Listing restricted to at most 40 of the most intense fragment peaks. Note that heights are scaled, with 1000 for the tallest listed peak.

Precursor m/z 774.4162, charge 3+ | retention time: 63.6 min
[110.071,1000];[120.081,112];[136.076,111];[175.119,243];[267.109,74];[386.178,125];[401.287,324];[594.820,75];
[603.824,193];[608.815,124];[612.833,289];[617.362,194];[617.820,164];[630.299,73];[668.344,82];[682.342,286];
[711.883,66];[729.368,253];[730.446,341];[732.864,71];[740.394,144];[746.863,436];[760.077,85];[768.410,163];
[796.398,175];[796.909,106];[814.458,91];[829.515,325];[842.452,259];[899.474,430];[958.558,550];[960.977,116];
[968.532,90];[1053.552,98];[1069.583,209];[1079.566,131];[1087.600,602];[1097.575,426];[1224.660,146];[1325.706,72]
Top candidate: (+43.01)-GERPFVLGPTHEEVITDLIR, 85%
Modifications: carbamylation on the N-terminus; Theoretical neutral mass: 2320.2175 Da; Precursor mass error: +4.0 ppm; Residues whose order the peaks leave open: G1-R3, P4-F5, T16-D17
Peak identities: 175.119 y1, 401.287 y3, 617.362 y5, 730.446 y6, 829.515 y7, 958.558 y8, 1087.600 y9, 1224.660 y10, 612.833 y10++, 1325.706 y11, 711.883 y12++, 740.394 y13++, 968.532 y17++, 386.178 b3, 630.299 b5, 729.368 b6, 842.452 b7, 899.474 b8, 1097.575 b10, 617.820 b11++, 682.342 b12++, 746.863 b13++, 796.398 b14++, 960.977 b17++, 1069.583 y9-H2O, 603.824 y10-H2O++, 1079.566 b10-H2O, 608.815 b11-H2O++, 814.458 a7, 768.410 precursor-H2O+++, 267.109 internal HE, 110.071 immonium H, 120.081 immonium F

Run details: The proteins were cleaved with trypsin. The fragments were produced by HCD.